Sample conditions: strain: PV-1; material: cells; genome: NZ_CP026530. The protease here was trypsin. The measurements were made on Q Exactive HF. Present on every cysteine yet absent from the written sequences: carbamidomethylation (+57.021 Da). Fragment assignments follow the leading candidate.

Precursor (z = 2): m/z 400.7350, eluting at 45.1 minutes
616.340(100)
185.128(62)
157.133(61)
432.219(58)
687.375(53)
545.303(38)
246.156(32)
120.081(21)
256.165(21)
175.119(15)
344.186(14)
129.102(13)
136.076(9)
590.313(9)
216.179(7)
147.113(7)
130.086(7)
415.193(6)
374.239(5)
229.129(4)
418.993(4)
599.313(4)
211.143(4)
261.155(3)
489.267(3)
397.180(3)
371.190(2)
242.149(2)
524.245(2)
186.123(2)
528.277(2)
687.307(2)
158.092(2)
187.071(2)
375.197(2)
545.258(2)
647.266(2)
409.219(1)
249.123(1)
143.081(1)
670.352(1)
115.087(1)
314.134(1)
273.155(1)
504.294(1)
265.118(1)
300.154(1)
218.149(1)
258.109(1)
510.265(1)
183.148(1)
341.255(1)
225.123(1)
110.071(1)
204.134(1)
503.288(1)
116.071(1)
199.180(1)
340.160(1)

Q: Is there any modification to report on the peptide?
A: Negative.

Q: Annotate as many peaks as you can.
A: {"115.087": "AA-CO internal", "143.081": "AA internal", "157.133": "a2+", "158.092": "y1-NH3+", "175.119": "y1+", "185.128": "b2+", "187.071": "GE internal", "229.129": "y2-NH3+", "242.149": "AIG internal", "246.156": "y2+", "256.165": "b3+", "258.109": "GEA internal", "273.155": "y5++", "300.154": "IGE internal", "371.190": "AIGE internal", "375.197": "y3+", "415.193": "y4-NH3+", "432.219": "y4+", "528.277": "y5-NH3+", "545.303": "y5+", "599.313": "y6-NH3+", "616.340": "y6+", "670.352": "y7-NH3+", "687.375": "y7+"}

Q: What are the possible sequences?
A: LAAIGEAR
Chance of being right: 99%

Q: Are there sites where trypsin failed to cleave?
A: None present.